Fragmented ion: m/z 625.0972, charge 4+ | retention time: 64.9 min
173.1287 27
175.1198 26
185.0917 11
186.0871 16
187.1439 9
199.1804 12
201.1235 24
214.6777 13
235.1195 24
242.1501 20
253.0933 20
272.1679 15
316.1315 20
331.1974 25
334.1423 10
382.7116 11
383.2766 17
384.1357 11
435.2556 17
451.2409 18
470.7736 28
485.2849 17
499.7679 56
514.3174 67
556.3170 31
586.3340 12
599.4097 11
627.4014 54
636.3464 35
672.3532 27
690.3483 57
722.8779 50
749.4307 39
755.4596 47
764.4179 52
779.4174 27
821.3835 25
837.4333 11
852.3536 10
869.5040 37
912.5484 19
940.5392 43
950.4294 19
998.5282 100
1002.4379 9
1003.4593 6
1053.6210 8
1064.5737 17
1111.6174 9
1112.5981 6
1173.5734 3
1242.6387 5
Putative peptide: RLLMLQNALTTMLPHHAGLNPR - very strong
Elemental formula: C109H185N35O28S2
Theoretical neutral mass: 2496.3570 Da
Precursor error: +1.1 ppm
Cleavages seen: 14 of 21
Measured neutral mass: 2496.360 Da
Ions assigned:
173.1287 27 none
175.1198 26 y(1)
185.0917 11 none
186.0871 16 internal NA
187.1439 9 none
199.1804 12 none
201.1235 24 none
214.6777 13 none
235.1195 24 internal PH
242.1501 20 internal LQ
253.0933 20 none
272.1679 15 none
316.1315 20 internal TTM-18
331.1974 25 none
334.1423 10 internal TTM
382.7116 11 y(7)(2+)
383.2766 17 b(3)
384.1357 11 none
435.2556 17 b(7)(2+)
451.2409 18 y(8)(2+)
470.7736 28 b(8)(2+)
485.2849 17 none
499.7679 56 y(9)(2+)
514.3174 67 b(4)
556.3170 31 y(5)
586.3340 12 none
599.4097 11 a(5)
627.4014 54 b(5)
636.3464 35 none
672.3532 27 y(12)(2+)
690.3483 57 none
722.8779 50 y(13)(2+)
749.4307 39 none
755.4596 47 b(6)
764.4179 52 y(7)
779.4174 27 y(14)(2+)
821.3835 25 none
837.4333 11 none
852.3536 10 none
869.5040 37 b(7)
912.5484 19 a(8)
940.5392 43 b(8)
950.4294 19 none
998.5282 100 y(9)
1002.4379 9 none
1003.4593 6 none
1053.6210 8 b(9)
1064.5737 17 none
1111.6174 9 y(10)
1112.5981 6 none
1173.5734 3 none
1242.6387 5 none

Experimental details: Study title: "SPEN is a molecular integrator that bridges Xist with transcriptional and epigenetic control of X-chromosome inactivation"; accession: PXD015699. The sample material stems from Mus musculus. Sample conditions: material: nuclear extract; extract: GFP-trap immunoprecipitate. The peptides come from proteins digested with trypsin. Measured on Q Exactive HF-X (HCD).